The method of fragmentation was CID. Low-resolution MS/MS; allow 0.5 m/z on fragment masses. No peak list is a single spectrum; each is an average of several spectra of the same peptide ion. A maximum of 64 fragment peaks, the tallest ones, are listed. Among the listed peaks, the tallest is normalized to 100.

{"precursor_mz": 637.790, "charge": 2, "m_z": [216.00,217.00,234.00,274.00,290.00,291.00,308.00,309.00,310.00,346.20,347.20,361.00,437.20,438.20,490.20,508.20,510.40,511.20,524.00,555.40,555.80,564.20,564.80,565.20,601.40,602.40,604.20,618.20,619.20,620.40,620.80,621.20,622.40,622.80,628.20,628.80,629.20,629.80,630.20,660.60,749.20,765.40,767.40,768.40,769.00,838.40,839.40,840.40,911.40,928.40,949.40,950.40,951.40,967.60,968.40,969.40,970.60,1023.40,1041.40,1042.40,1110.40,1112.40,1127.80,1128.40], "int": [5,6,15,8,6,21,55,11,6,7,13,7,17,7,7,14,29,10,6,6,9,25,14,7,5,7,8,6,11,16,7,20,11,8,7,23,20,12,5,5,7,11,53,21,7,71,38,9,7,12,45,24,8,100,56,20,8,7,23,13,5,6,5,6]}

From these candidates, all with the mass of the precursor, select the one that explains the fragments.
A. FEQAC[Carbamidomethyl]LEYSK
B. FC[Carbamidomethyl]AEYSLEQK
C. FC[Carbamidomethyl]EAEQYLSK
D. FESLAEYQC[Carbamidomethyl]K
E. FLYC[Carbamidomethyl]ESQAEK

Option C.

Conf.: very high, 99%
Peak annotations: 234.00 = y2+; 347.20 = y3+; 510.40 = y4+; 767.40 = y6+; 838.40 = y7+; 967.60 = y8+; 564.20 = y9++; 308.00 = b2+; 437.20 = b3+; 508.20 = b4+; 765.40 = b6+; 928.40 = b7+; 1041.40 = b8+; 1128.40 = b9+; 620.40 = y5-H2O+; 290.00 = b2-H2O+; 490.20 = b4-H2O+; 619.20 = b5-H2O+; 911.40 = b7-NH3+; 1023.40 = b8-H2O+; 628.80 = precursor-H2O++; 511.20 = y4+ isotope; 768.40 = y6+ isotope; 839.40 = y7+ isotope; 968.40 = y8+ isotope; 1042.40 = b8+ isotope